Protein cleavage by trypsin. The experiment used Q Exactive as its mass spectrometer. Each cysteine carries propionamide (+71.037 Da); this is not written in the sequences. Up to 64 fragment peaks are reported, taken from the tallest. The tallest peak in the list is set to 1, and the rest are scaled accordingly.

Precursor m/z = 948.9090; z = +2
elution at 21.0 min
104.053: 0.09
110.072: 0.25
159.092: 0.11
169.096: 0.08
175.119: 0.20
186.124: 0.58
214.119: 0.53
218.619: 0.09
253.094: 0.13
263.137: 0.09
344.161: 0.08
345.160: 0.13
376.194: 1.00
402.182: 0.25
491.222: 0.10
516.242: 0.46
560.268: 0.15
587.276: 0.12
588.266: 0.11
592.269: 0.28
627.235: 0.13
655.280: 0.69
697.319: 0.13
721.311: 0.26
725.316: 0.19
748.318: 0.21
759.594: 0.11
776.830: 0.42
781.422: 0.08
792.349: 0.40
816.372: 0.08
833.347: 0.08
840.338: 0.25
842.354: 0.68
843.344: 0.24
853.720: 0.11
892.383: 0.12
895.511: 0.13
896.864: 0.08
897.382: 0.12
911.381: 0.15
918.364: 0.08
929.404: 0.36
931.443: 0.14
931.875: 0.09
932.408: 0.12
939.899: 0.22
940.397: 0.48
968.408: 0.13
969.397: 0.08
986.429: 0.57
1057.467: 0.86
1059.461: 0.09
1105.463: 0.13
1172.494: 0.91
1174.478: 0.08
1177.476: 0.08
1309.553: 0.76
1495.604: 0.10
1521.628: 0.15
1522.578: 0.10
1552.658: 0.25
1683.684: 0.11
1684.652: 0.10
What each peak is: 175.119 (y1), 376.194 (y4), 491.222 (y5), 592.269 (y6), 721.311 (y7), 792.349 (y8), 929.404 (y9), 986.429 (y10), 1057.467 (y11), 1172.494 (y12), 1309.553 (y13), 655.280 (y13²⁺), 748.318 (y14²⁺), 1552.658 (y15), 776.830 (y15²⁺), 1683.684 (y16), 842.354 (y16²⁺), 214.119 (b2), 345.160 (b3), 402.182 (b4), 588.266 (b5), 725.316 (b6), 840.338 (b7), 911.381 (b8), 968.408 (b9), 1105.463 (b10), 1521.628 (b14), 833.347 (b16²⁺), 969.397 (y10-NH3), 186.124 (a2), 560.268 (a5), 697.319 (a6), 939.899 (p-H2O²⁺), 940.397 (p-NH3²⁺), 253.094 (internal HD), 104.053 (imm(M)), 110.072 (imm(H)), 159.092 (imm(W))
Matches:
#1 NVMGWHDAGHAETDSGGR, 99%
Modifications: none
Calculated monoisotopic mass: 1895.7969 Da
Mass error: +3.4 ppm
Intensity explained: 80%
Bonds covered: 15 of 17
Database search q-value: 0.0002
Measured neutral mass: 1895.803 Da